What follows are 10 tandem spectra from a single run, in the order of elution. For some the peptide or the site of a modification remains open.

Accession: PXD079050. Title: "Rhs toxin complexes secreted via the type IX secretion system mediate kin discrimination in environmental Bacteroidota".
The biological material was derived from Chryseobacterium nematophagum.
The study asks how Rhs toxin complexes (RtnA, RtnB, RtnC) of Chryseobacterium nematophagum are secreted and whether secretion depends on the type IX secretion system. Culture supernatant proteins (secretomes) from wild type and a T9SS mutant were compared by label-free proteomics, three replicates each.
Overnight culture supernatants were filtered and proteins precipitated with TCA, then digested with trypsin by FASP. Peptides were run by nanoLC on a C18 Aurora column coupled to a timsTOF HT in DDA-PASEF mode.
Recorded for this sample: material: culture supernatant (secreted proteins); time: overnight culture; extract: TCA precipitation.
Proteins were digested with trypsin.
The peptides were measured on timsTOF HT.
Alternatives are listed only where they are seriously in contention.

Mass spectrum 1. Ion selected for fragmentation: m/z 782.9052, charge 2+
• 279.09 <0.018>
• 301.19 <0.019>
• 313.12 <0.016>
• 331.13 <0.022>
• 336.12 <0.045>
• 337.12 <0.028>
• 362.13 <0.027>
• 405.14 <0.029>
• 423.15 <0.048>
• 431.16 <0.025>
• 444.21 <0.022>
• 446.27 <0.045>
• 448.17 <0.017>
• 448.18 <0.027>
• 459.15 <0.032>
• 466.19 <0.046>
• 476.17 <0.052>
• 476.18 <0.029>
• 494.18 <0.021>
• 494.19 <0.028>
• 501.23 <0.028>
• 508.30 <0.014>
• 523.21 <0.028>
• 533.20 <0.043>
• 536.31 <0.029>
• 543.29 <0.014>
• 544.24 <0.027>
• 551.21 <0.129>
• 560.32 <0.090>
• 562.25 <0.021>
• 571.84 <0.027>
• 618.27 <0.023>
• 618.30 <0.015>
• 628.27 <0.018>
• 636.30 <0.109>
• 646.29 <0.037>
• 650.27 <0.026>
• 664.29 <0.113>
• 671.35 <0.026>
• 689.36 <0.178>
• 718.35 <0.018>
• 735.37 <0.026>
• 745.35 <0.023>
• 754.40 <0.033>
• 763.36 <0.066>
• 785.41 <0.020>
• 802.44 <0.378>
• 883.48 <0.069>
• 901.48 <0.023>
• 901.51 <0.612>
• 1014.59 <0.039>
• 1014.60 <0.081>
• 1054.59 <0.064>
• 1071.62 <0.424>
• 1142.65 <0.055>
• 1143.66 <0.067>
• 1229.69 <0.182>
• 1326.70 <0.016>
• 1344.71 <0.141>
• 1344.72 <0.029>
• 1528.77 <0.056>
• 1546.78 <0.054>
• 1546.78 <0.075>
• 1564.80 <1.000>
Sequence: GYDSAGIVLENGNKK
ID confidence: 0.99
Next best: n/a
Assigned peaks: 331.13 -> internal-DSAG, 336.12 -> b3, 405.14 -> b4-H2O, 423.15 -> b4, 446.27 -> y4, 466.19 -> a5, 476.17 -> b5-H2O, 494.19 -> b5, 523.21 -> a6, 533.20 -> b6-H2O, 536.31 -> y10 2+, 543.29 -> y5-NH3, 551.21 -> b6, 560.32 -> y5, 571.84 -> y11 2+, 636.30 -> a7, 646.29 -> b7-H2O, 664.29 -> b7, 671.35 -> y6-H2O, 689.36 -> y6, 735.37 -> a8, 745.35 -> b8-H2O, 754.40 -> y14 2+, 763.36 -> b8, 785.41 -> y7-NH3, 802.44 -> y7, 901.51 -> y8, 1014.59 -> y9, 1054.59 -> y10-NH3, 1071.62 -> y10, 1142.65 -> y11, 1143.66 -> y11 isotope, 1229.69 -> y12, 1326.70 -> y13-H2O, 1344.71 -> y13, 1564.80 -> p

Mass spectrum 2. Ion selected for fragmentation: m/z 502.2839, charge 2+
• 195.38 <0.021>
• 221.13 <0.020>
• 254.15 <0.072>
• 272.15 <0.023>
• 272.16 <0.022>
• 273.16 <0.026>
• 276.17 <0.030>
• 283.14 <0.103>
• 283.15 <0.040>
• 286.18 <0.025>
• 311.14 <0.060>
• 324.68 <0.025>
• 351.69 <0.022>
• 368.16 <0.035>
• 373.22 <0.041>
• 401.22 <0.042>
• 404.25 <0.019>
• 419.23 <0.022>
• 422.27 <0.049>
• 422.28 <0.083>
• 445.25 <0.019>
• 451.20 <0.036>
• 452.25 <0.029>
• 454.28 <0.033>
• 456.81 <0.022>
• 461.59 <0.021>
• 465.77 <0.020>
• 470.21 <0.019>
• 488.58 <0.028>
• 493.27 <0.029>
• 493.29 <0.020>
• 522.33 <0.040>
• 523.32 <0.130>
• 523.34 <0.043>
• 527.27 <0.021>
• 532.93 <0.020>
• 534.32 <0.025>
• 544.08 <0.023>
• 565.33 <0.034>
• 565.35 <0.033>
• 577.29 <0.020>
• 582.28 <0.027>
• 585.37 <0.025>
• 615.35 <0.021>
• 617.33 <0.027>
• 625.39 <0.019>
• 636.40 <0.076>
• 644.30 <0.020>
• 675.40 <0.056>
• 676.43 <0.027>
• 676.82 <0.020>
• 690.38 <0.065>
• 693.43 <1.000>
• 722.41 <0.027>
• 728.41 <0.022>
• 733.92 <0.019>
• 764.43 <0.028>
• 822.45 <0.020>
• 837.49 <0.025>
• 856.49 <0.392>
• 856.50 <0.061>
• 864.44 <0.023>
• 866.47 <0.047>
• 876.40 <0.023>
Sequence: FYGLTFKK
ID confidence: 0.99
Next best: n/a
Assigned peaks: 276.17 -> internal-FK, 283.14 -> a2, 311.14 -> b2, 368.16 -> b3, 419.23 -> internal-GLTF, 422.28 -> y3, 493.29 -> p-H2O 2+, 523.32 -> y4, 636.40 -> y5, 693.43 -> y6, 856.49 -> y7

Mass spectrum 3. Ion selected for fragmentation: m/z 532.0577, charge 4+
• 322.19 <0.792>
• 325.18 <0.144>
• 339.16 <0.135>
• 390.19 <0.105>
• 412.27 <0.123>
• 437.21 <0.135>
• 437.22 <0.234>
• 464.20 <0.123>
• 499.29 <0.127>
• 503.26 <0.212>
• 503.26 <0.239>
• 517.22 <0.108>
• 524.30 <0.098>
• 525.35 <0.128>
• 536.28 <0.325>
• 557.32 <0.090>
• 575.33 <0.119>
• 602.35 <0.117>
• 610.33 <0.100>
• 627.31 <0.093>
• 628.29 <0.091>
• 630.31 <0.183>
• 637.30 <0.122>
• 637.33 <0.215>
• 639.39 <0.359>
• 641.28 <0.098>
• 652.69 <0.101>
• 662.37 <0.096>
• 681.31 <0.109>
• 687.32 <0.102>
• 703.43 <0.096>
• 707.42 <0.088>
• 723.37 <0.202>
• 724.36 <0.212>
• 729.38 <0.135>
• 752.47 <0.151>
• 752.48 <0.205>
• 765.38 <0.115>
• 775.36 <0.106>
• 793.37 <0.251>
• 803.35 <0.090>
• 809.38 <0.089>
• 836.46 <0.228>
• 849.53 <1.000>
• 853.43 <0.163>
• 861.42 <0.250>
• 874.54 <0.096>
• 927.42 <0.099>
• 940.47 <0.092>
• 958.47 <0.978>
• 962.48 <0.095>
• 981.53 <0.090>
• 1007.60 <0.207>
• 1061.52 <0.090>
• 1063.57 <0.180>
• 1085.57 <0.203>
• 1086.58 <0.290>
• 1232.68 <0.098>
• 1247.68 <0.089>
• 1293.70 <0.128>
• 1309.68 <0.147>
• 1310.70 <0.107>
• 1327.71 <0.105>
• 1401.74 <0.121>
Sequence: IYDESGKLVLSAPLNIHKK
ID confidence: 0.90
Next best: n/a
Assigned peaks: 412.27 -> y3, 503.26 -> b9 2+, 525.35 -> y4, 575.33 -> internal-PLNIH, 639.39 -> y5, 703.43 -> internal-PLNIHK, 752.48 -> y6, 765.38 -> a7, 775.36 -> b7-H2O, 793.37 -> b7, 849.53 -> y7, 981.53 -> b18-NH3 2+, 1007.60 -> y9

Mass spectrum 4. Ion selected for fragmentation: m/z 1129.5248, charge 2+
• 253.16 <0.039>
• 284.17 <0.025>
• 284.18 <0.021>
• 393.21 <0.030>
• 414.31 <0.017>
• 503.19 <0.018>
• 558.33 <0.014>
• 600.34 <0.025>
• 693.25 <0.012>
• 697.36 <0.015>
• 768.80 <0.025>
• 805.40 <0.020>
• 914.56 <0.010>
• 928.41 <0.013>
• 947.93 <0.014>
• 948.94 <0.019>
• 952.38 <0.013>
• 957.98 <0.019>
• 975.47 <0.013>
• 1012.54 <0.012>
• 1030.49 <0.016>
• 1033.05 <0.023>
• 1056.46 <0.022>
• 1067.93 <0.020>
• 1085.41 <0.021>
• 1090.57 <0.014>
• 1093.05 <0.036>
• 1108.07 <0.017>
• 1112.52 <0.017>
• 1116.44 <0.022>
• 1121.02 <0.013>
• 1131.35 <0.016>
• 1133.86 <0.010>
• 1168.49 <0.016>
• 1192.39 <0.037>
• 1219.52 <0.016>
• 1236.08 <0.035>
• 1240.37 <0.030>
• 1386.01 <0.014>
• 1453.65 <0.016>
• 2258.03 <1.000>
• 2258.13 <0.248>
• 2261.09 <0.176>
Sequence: VTYLVNDSFDEEMDTSKHK
ID confidence: 0.90
Next best: n/a
Assigned peaks: 284.17 -> y2, 558.33 -> b5-H2O, 600.34 -> y5, 697.36 -> y6-H2O, 805.40 -> b7, 947.93 -> y16 2+, 975.47 -> y8, 1056.46 -> b18 2+, 1121.02 -> p-NH3 2+, 1219.52 -> y10, 1453.65 -> y12, 2258.03 -> p

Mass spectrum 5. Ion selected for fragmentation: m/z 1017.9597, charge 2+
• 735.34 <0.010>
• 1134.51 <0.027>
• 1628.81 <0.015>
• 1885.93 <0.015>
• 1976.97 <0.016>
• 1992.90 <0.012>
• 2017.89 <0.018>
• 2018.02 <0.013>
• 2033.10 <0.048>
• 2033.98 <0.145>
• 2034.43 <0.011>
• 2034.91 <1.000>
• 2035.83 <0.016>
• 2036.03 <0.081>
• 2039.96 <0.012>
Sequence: VYEDASHVHFDYSFYR
ID confidence: 0.60
Next best: none of these [0.40]
Assigned peaks: 735.34 -> y5, 1134.51 -> y8, 2034.91 -> p

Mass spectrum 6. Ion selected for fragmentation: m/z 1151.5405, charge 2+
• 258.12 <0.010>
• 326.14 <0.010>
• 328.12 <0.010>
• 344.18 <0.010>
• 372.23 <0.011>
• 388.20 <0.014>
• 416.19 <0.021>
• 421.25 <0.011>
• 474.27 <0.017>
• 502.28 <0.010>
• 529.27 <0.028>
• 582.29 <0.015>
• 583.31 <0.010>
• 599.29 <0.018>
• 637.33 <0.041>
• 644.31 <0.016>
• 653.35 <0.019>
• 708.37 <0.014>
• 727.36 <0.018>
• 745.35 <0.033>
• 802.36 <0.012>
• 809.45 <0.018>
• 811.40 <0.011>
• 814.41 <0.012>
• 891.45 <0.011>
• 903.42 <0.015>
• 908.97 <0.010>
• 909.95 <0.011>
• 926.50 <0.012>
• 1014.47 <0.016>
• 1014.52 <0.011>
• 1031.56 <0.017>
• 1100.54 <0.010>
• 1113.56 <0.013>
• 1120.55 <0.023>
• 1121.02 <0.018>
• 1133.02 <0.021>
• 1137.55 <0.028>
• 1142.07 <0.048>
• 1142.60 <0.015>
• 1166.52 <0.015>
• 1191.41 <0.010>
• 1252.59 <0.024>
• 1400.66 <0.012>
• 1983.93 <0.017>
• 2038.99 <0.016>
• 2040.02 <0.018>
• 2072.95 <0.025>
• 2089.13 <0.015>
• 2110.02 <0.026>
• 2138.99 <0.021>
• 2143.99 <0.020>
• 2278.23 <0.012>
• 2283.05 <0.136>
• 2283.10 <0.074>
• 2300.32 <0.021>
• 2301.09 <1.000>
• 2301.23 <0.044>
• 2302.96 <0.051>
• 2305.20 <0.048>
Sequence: GTAWLDTGTFDSLNDASEFVR
ID confidence: 0.90
Next best: n/a
Assigned peaks: 388.20 -> a4, 416.19 -> b4, 421.25 -> y3, 529.27 -> b5, 637.33 -> y5, 644.31 -> b6, 708.37 -> y6, 745.35 -> b7, 802.36 -> b8, 903.42 -> b9, 1120.55 -> y10-NH3, 1137.55 -> y10, 1252.59 -> y11, 2072.95 -> y18, 2143.99 -> y19

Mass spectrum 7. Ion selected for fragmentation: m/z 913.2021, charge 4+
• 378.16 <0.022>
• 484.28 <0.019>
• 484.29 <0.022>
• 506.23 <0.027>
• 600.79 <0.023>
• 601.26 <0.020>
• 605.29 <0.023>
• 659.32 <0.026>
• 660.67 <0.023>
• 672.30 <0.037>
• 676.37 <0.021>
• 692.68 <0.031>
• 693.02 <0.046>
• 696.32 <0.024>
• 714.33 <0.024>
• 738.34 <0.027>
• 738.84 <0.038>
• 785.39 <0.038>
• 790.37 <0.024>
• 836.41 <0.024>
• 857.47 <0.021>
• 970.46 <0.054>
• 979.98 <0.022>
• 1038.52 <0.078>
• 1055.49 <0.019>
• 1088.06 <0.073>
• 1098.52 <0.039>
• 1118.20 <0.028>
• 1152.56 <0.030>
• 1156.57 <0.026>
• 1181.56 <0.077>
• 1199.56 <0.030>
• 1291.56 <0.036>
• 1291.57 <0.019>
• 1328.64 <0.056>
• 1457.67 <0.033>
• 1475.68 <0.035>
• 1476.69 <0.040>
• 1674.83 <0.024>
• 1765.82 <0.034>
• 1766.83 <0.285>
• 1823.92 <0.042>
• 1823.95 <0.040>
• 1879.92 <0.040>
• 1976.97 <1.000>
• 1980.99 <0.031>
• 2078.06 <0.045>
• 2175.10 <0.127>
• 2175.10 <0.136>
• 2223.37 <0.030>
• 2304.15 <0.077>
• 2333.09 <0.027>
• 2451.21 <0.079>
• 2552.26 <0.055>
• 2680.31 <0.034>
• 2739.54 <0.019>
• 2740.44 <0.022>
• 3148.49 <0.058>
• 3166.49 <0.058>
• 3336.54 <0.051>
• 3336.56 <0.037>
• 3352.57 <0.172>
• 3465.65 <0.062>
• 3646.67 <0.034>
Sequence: AIIWDDAGQGATFEVVPIPDDMKDEVLEYREK
ID confidence: 0.90
Next best: n/a
Assigned peaks: 484.29 -> b4, 692.68 -> y17 3+, 693.02 -> y17 3+ isotope, 696.32 -> b6-H2O, 785.39 -> b7, 970.46 -> b9, 979.98 -> y16-H2O 2+, 1038.52 -> y17 2+, 1088.06 -> y18 2+, 1098.52 -> b11, 1118.20 -> y29 3+, 1152.56 -> y19 2+, 1181.56 -> b12-H2O, 1199.56 -> b12, 1328.64 -> b13-H2O, 1457.67 -> b14-H2O, 1475.68 -> b14, 1476.69 -> b14 isotope, 1766.83 -> y14, 1879.92 -> y15, 1976.97 -> y16, 1980.99 -> b19, 2175.10 -> y18, 2304.15 -> y19, 2451.21 -> y20, 2552.26 -> y21, 2680.31 -> y23, 3148.49 -> y28-H2O, 3166.49 -> y28, 3352.57 -> y29, 3465.65 -> y30

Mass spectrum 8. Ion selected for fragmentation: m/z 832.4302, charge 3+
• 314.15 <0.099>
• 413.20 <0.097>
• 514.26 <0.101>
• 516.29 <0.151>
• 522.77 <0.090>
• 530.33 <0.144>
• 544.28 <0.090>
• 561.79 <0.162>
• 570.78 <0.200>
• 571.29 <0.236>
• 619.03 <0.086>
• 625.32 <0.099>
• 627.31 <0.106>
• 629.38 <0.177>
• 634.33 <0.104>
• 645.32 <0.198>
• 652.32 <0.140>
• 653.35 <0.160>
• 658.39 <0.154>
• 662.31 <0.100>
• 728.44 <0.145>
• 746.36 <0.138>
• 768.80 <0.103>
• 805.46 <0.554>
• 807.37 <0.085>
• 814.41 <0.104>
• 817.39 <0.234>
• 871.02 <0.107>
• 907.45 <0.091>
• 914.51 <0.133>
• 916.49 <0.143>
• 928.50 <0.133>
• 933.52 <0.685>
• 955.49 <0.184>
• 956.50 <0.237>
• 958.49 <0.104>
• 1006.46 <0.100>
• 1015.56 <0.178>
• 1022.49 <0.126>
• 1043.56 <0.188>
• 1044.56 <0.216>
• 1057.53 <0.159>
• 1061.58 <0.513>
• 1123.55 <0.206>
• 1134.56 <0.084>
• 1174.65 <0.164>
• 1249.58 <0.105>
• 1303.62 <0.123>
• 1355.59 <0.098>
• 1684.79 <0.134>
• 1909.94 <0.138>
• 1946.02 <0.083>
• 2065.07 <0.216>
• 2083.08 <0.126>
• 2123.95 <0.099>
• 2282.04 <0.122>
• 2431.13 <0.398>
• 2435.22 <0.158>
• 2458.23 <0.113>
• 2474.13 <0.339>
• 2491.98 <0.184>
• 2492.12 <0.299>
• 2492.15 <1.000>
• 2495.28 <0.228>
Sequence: ANQVTQSNITTYLQQFQNLGVK
ID confidence: 0.90
Next best: n/a
Assigned peaks: 314.15 -> b3, 514.26 -> b5, 522.77 -> y9-NH3 2+, 530.33 -> y5, 658.39 -> y6, 805.46 -> y7, 916.49 -> y8-NH3, 933.52 -> y8, 956.50 -> b9, 1044.56 -> y9-NH3, 1057.53 -> b10, 1061.58 -> y9, 1174.65 -> y10, 1303.62 -> b12-H2O, 2065.07 -> y18-H2O, 2083.08 -> y18, 2495.28 -> p

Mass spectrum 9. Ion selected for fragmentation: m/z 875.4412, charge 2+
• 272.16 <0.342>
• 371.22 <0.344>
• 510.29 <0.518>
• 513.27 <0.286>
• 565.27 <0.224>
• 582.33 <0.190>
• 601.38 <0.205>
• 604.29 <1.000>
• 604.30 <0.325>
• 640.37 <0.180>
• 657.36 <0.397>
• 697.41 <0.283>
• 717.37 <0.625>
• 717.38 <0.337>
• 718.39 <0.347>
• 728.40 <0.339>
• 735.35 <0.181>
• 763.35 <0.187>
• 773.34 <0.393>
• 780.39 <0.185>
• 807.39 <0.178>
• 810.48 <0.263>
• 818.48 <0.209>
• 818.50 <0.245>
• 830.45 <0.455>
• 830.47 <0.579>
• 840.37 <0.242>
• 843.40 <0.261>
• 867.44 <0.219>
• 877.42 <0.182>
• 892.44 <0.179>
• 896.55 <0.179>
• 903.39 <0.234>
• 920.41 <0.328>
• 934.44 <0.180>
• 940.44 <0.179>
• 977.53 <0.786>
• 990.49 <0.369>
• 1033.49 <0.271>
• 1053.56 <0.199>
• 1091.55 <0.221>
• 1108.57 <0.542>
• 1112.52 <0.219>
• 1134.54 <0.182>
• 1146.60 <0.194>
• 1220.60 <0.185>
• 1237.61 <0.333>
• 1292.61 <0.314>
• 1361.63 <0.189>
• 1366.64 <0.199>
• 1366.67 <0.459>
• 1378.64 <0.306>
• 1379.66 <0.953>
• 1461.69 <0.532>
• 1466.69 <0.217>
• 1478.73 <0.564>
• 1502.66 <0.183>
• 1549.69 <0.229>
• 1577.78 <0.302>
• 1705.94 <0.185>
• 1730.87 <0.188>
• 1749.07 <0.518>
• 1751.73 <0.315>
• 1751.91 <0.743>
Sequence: ANVVEEMFLIGDVEGK
ID confidence: 0.90
Next best: n/a
Assigned peaks: 513.27 -> b5, 604.29 -> y6, 717.38 -> y7, 773.34 -> b7, 830.47 -> y8, 903.39 -> b8-NH3, 920.41 -> b8, 977.53 -> y9, 1033.49 -> b9, 1091.55 -> y10-NH3, 1108.57 -> y10, 1146.60 -> b10, 1220.60 -> y11-NH3, 1237.61 -> y11, 1366.67 -> y12

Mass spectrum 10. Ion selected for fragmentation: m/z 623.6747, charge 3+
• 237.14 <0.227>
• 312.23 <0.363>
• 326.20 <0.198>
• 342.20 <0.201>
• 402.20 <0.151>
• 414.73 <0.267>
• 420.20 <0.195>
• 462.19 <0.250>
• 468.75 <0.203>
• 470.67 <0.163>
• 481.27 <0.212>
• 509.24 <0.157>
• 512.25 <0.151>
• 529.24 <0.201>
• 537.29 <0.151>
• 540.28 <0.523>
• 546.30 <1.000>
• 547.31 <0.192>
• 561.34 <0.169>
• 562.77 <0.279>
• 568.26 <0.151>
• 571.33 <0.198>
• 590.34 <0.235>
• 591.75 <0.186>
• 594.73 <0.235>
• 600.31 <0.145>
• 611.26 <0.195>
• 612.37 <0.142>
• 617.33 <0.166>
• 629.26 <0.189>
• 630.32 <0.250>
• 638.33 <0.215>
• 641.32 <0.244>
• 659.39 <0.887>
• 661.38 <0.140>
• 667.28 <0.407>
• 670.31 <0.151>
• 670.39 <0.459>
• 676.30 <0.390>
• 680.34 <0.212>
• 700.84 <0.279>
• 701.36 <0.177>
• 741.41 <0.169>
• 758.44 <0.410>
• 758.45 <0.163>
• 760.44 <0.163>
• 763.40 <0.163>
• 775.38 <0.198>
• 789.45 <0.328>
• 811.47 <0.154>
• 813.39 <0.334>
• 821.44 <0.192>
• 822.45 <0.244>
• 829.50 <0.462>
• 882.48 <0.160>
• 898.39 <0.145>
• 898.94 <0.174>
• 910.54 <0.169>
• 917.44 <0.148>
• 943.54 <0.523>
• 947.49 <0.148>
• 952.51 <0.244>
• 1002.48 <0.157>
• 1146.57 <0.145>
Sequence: DLIEDLNLNAVLGSNIR
ID confidence: 0.90
Next best: n/a
Assigned peaks: 342.20 -> b3, 546.30 -> y5, 568.26 -> b5-H2O, 659.39 -> y6, 758.45 -> y7, 811.47 -> y8-H2O, 813.39 -> b7, 829.50 -> y8, 943.54 -> y9